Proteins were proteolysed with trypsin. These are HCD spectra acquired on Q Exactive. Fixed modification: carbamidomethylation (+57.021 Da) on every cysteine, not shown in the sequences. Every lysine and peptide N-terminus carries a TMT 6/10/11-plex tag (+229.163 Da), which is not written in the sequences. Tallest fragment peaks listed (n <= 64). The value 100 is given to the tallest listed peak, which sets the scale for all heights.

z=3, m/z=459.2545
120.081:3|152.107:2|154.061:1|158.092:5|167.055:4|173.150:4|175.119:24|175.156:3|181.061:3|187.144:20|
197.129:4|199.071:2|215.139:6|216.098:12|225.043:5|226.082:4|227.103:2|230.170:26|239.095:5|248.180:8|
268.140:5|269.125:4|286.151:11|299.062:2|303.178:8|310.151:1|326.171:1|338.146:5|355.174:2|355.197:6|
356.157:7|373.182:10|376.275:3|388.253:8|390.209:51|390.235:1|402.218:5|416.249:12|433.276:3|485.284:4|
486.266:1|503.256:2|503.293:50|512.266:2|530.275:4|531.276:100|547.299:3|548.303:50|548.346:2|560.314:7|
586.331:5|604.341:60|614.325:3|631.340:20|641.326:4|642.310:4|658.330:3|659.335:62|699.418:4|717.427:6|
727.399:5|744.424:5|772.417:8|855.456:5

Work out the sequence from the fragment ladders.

The precursor appears at m/z 459.2545 with charge 3+; its neutral mass is 1374.742 Da.

y ions read from the C-terminal end; the starting point is water plus a proton (19.018):
y1 175.119: +156.101 = R
y2 303.178: +128.059 = Q
y3 390.209: +87.031 = S
y4 503.293: +113.084 = L/I
y5 604.341: +101.048 = T
y6 717.427: +113.086 = L/I
From the end of the y ladder to the whole peptide (MH+): 658.32 = a stretch of undetermined residues

b ions in order from the N-terminus, measured from a proton (1.007):
b1 416.249: +415.242 = W with the terminal +229.16
b2 531.276: +115.027 = D
b3 659.335: +128.059 = Q
b4 772.417: +113.082 = L/I

WDQLTLSQR is the matched peptide, and its calculated mass is 1374.746 Da. Telling L from I takes more than these masses.

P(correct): 99%
Assigned peaks: 175.119 = y1; 303.178 = y2; 390.209 = y3; 503.293 = y4; 604.341 = y5; 717.427 = y6; 416.249 = b1; 531.276 = b2; 659.335 = b3; 772.417 = b4; 158.092 = y1-NH3; 286.151 = y2-NH3; 373.182 = y3-NH3; 485.284 = y4-H2O; 486.266 = y4-NH3; 586.331 = y5-H2O; 699.418 = y6-H2O; 641.326 = b3-H2O; 642.310 = b3-NH3; 855.456 = b5-H2O; 388.253 = a1; 631.340 = a3; 744.424 = a4; 187.144 = internal LT-CO; 197.129 = internal LT-H2O; 215.139 = internal LT; 216.098 = internal SQ; 230.170 = cleaved tag